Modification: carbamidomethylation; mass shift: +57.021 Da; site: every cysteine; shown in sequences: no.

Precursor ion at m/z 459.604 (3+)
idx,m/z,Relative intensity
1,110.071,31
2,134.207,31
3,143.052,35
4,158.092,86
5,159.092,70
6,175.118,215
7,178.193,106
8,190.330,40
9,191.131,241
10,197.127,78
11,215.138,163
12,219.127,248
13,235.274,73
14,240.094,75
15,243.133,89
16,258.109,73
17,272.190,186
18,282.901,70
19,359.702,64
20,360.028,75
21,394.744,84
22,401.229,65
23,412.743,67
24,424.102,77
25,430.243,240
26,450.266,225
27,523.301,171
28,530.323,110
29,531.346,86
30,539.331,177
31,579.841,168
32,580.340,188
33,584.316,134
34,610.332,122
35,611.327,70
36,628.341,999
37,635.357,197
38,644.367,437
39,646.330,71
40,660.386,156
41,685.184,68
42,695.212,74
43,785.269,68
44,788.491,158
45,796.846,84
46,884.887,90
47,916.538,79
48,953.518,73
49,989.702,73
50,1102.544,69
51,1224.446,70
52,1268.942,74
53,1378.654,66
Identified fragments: 158.09 [y1-17] | 175.12 [y1] | 191.13 [a2] | 215.14 [internal EI-28] | 219.13 [b2] | 243.13 [internal EI] | 258.11 [internal EQ] | 394.74 [y7^2] | 430.24 [y4] | 450.27 [y8-17^2] | 523.30 [y9^2] | 531.35 [internal IEQK[Dimethyl:2H(4)]] | 579.84 [y10^2] | 580.34 [y10^2 13C] | 610.33 [y6-18] | 628.34 [y6] | 635.36 [y11-18^2] | 644.37 [y11^2] | 788.49 [y7] | 916.54 [y8]
Potential peptides:
* [Dimethyl:2H(4)]-GEIEQK[Dimethyl:2H(4)]PTPASR (very likely)
Mods: a deuterated dimethyl label on the N-terminus and a deuterated dimethyl label on K6; Molecular formula: C59H93[2H]8N17O20; Share of listed intensity explained: 62%; Bond coverage: 8 of 11; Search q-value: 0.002; Precursor neutral mass: 1375.790 Da

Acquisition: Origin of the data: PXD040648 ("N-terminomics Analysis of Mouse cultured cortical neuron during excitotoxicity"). Organism of origin: Mus musculus. Sample conditions: strain: C57BL/6; material: primary cortical neurons (embryonic, 7 days in vitro); medium: neurobasal medium with B27; extract: N-terminal peptide enrichment (TAILS); fraction: fraction 1. Digestion was done with trypsin. The spectra come from LTQ Orbitrap, and fragmentation was by HCD.